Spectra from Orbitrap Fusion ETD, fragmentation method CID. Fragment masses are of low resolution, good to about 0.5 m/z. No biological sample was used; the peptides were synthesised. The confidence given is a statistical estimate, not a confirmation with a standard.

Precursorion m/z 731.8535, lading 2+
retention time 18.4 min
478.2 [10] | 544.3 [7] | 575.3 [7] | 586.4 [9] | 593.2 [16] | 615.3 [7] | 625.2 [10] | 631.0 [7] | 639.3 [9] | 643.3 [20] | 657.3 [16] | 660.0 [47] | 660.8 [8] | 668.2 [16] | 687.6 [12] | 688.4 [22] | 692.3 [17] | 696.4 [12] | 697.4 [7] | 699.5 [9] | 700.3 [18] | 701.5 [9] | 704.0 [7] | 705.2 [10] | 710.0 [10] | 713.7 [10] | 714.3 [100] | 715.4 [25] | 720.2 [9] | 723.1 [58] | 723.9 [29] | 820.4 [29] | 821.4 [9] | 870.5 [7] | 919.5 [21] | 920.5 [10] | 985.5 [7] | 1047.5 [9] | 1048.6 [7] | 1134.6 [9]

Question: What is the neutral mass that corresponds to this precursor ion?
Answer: 1461.692 Da. Working: subtract the proton mass 1.00728 from the m/z, then multiply by 2.

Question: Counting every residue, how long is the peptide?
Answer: 14 residues in total.

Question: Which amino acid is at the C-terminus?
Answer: Lysine, i.e. K.

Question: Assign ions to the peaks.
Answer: 478.2 -> y4+, 544.3 -> b6+, 575.3 -> y5-H2O+, 593.2 -> y5+, 615.3 -> a7+, 643.3 -> b7+, 660.0 -> y12++, 688.4 -> y13++, 692.3 -> y6+, 723.1 -> precursor-H2O++, 820.4 -> y7+, 821.4 -> y7+ M+1, 870.5 -> b9+, 919.5 -> y8+, 920.5 -> y8+ M+1, 985.5 -> b10+, 1047.5 -> y9+, 1048.6 -> y9+ M+1, 1134.6 -> y10+

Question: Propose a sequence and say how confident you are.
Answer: {"SGPSSQVQVDTTEK": "very high"}

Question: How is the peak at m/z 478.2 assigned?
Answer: Peak m/z 478.2 -> y4+: the last 4 residues (TTEK), charge 1+.

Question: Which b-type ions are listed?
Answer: b6, b7, b9 and b10.

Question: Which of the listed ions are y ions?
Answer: y4, y5, y6, y7, y8, y9, y10, y12 and y13.